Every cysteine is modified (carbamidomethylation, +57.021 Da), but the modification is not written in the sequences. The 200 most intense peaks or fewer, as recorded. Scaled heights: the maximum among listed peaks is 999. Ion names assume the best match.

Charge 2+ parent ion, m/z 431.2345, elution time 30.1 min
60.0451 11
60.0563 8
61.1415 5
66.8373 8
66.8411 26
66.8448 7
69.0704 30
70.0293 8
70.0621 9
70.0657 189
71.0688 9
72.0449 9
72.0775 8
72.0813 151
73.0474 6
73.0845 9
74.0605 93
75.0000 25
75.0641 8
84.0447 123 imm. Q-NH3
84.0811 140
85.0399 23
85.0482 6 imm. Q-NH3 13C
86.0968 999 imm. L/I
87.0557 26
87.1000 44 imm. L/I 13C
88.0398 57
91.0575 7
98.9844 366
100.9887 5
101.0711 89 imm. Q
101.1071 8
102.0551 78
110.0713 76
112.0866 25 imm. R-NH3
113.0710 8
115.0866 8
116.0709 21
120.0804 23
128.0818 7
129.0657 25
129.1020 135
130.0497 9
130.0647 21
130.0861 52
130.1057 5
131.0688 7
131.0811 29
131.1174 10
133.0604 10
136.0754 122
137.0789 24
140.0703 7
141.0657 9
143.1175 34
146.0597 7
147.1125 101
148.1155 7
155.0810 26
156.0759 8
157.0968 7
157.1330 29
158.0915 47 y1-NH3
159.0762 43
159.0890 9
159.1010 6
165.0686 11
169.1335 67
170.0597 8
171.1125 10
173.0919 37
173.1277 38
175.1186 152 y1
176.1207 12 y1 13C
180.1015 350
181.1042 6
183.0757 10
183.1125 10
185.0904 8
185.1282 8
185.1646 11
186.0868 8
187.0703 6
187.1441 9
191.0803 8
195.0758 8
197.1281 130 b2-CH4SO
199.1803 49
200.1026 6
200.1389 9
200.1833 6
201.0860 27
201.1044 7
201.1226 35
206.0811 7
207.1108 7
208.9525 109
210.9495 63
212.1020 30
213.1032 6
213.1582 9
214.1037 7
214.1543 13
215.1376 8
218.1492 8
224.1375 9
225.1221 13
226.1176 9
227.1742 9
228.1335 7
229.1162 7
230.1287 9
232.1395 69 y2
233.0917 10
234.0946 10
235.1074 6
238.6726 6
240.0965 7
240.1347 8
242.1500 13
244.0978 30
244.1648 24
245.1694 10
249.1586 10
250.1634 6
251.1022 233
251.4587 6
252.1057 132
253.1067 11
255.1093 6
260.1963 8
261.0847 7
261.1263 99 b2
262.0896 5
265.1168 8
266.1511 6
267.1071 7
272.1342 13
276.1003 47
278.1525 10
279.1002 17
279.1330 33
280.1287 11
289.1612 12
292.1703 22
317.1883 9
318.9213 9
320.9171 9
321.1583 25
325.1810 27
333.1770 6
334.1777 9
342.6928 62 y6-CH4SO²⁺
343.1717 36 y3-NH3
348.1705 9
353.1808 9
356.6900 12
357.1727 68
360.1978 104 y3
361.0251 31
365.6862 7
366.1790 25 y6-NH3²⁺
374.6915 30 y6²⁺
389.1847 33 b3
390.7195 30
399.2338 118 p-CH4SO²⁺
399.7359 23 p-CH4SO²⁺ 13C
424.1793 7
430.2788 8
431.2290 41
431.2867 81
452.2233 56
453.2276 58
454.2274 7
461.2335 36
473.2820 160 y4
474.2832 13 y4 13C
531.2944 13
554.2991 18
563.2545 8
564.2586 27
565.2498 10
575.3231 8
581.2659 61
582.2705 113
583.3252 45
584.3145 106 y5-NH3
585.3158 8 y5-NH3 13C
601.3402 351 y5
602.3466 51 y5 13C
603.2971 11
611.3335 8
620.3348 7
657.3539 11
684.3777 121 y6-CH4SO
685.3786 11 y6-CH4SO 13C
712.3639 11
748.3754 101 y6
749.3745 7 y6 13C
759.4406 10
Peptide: IM[Oxidation]QLQGR
Certainty: 99%
Next best: none in contention
Cleavages seen: 6 of 6 | Observed mass: 860.454 Da | Specificity: one end was not made by the enzyme | Residues the ladder does not order: none

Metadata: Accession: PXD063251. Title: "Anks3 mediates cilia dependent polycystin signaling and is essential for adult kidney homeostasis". Taxon: Mus musculus. Recorded for this sample: strain: Pkd1 flox/flox; Pax8rtTA; TetOCre; material: primary kidney cell culture; extract: anti-Anks3 immunoprecipitate, 75 kDa gel band. The digest was prepared with trypsin. Instrument: Q Exactive Plus.